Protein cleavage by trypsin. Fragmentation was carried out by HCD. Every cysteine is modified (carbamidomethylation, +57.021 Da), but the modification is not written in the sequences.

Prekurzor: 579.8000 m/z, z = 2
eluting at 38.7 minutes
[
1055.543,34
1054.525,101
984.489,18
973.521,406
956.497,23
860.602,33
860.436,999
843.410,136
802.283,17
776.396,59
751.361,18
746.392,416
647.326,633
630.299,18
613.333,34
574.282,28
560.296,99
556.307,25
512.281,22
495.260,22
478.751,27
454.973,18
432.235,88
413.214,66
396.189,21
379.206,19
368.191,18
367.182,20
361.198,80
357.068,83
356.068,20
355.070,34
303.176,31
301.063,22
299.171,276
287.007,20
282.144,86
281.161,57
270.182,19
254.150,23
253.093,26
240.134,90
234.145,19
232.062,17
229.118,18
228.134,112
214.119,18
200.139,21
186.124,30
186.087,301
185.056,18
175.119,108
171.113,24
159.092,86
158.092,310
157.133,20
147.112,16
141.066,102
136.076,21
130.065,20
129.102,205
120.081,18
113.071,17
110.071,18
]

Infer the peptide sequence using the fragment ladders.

With m/z 579.8000 and charge 2+, the precursor has a neutral mass of 1157.585 Da.

From the C-terminus, the y series, with water plus one proton (19.018) as its origin:
y1 175.119: +156.101 = R
y2 361.198: +186.079 = W
y3 432.235: +71.037 = A
y4 560.296: +128.061 = Q
y5 647.326: +87.030 = S
y6 746.392: +99.066 = V
y7 860.436: +114.044 = N
y8 973.521: +113.085 = L/I
The last y ion falls 185.07 short of MH+, which corresponds to a gap that may be A + N, or G + Q (this step gives no order)

b ladder, read from the N-terminal end, beginning with a proton (1.007):
b2 186.087: +185.080 = a gap that may be A + N, or G + Q (this step gives no order)
b3 299.171: +113.084 = L/I
b4 413.214: +114.043 = N
b5 512.281: +99.067 = V
b? 984.489: +472.208 = an unassigned stretch
Subtracting water and the last b ion from MH+: 156.09 = R

Putting the steps together: <185.080>LNVSQAWR. This is not a full sequence. L stands for leucine or isoleucine, which have the same mass.

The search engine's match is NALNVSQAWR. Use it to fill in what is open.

NA weighs 185.080, for the gap of 185.080.
Peptide mass: 1157.594 Da (calculated).

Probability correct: 90%
Annotated peaks:
175.119: y1
361.198: y2
432.235: y3
560.296: y4
647.326: y5
746.392: y6
860.436: y7
973.521: y8
186.087: b2
299.171: b3
413.214: b4
512.281: b5
984.489: b9
630.299: y5-NH3
843.410: y7-NH3
956.497: y8-NH3
478.751: y8-NH3(2+)
281.161: b3-H2O
282.144: b3-NH3
396.189: b4-NH3
495.260: b5-NH3
158.092: a2
186.124: NV-CO internal
200.139: LN-CO internal
214.119: NV internal
228.134: LN internal
159.092: W immonium